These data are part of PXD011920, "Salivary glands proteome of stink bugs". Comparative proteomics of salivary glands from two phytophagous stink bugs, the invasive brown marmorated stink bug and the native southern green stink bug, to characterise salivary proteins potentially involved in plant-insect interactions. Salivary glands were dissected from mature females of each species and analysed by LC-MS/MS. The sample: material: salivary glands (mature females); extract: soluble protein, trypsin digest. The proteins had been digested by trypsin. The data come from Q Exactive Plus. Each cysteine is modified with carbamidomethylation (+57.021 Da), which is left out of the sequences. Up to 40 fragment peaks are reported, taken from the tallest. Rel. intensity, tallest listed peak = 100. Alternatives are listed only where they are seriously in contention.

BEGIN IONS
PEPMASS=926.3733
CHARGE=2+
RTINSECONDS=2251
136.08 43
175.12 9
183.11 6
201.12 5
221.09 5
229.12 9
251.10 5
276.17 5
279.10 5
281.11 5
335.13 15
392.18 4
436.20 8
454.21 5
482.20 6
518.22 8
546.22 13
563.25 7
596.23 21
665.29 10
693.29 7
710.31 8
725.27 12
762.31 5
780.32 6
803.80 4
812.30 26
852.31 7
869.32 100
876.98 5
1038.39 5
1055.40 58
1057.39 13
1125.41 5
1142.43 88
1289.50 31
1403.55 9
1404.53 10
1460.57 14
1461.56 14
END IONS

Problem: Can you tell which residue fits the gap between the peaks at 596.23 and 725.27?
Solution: The gap amounts to 129.04; the matching residue is glutamate (E) at residue mass 129.04.

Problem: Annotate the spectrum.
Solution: 136.08 is imm. Y | 175.12 is y1 | 201.12 is a2 | 221.09 is internal-YG | 229.12 is b2 | 251.10 is internal-DY-CO | 276.17 is y2 | 279.10 is internal-DY | 335.13 is internal-YGN | 392.18 is b3 | 436.20 is y3 | 482.20 is internal-YGNF | 546.22 is b5-NH3 | 563.25 is b5 | 596.23 is y4 | 693.29 is b6-NH3 | 710.31 is b6 | 725.27 is y5 | 780.32 is b7-NH3 | 803.80 is y13-NH3 2+ | 812.30 is y6 | 869.32 is y7 | 1055.40 is y8 | 1125.41 is y9-NH3 | 1142.43 is y9 | 1289.50 is y10 | 1403.55 is y11 | 1460.57 is y12

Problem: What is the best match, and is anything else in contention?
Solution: LDYGNFSWGSECCTR (very strong, 99%)